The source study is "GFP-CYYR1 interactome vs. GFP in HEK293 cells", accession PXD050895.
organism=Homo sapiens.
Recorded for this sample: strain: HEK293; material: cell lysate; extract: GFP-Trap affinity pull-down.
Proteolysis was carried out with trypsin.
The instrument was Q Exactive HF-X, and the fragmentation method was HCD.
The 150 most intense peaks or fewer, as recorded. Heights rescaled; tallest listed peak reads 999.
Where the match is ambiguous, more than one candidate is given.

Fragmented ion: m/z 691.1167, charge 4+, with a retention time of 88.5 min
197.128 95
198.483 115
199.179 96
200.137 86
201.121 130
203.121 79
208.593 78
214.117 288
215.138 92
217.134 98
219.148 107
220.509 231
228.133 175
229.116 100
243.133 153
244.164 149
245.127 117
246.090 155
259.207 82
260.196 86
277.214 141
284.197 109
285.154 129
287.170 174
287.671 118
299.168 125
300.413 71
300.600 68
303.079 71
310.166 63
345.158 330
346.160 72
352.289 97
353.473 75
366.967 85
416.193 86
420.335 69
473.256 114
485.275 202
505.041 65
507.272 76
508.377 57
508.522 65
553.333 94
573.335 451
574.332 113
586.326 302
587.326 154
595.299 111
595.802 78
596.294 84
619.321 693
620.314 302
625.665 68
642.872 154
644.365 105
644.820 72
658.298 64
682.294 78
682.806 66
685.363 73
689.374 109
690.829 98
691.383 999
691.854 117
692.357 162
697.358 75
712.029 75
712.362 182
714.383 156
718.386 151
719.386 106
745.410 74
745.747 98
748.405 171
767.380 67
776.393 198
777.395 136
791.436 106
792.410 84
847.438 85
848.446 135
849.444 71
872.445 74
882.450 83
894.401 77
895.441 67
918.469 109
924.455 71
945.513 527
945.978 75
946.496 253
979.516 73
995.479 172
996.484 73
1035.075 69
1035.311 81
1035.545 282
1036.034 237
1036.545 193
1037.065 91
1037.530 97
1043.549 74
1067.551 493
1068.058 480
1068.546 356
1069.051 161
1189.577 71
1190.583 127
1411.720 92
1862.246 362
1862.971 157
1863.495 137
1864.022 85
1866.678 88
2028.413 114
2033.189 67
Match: LAVNMVPFPRLHFFM(+15.99)PGFAPLTSR
Est. probability: 90%
Modified residues: oxidation on M15
Chemical formula: C131H197N33O29S2
Calculated mass: 2760.4396 Da
Precursor mass error: -0.7 ppm
Intensity explained: 26%
Cleavages seen: 8 of 23
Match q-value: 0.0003
Measured neutral mass: 2760.438 Da
Order not fixed by the main ion series: L1-V3, N4-V6, P7-F13, F14-M15, P20-R24
Identified fragments: 245.127: y2-NH3 | 284.197: b3 | 285.154: int AVN | 287.170: y5(2+) | 287.671: y5(2+)+i | 345.158: int VNM | 346.160: int VNM+i | 416.193: int AVNM | 473.256: y9(2+) | 573.335: y5 | 620.314: y11(2+) | 644.365: y6 | 712.029: y18(3+) | 712.362: y18(3+)+i | 791.436: y7 | 848.446: y8 | 849.444: y8+i | 945.513: y9 | 1035.545: y18-CH4SO(2+) | 1067.551: y18(2+) | 1068.058: y18(2+)+i